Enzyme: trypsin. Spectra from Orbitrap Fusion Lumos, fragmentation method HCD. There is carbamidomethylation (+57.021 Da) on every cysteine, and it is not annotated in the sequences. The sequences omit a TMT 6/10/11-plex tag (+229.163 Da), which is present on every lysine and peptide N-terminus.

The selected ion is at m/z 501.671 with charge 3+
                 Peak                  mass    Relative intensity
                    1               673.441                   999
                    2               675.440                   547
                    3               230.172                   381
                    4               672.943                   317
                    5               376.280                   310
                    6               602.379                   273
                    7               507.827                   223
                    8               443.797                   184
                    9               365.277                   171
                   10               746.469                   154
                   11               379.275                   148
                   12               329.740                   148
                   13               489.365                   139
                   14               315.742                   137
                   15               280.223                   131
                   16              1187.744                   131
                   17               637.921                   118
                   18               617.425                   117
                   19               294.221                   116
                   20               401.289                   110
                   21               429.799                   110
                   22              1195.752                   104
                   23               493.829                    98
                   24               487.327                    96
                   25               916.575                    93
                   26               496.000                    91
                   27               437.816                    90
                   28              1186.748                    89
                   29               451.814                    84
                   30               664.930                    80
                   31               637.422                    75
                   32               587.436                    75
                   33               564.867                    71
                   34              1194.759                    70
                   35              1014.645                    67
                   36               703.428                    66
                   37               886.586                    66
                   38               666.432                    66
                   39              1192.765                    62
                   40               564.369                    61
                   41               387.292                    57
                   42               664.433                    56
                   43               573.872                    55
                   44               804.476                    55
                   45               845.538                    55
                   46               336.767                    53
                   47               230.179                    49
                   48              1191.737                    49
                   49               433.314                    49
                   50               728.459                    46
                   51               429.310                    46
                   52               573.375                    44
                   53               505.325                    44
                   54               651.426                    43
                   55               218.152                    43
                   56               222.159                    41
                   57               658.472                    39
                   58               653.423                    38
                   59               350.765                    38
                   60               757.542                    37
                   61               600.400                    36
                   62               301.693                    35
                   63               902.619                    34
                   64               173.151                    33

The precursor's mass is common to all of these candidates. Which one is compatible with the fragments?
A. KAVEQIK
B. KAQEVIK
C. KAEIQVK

KAVEQIK, listed as A.

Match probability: 99%
Marked peaks: 230.172 tag ion, 294.221 b1^2+, 329.740 b2^2+, 376.280 y1, 379.275 b3^2+, 443.797 b4^2+, 489.365 y2, 496.000 p-17^3+, 507.827 b5^2+, 564.369 b6^2+, 564.867 b6^2+ isotope, 587.436 b1, 600.400 y3-17, 617.425 y3, 658.472 b2, 728.459 y4-18, 746.469 y4, 757.542 b3, 845.538 y5, 886.586 b4, 916.575 y6, 1014.645 b5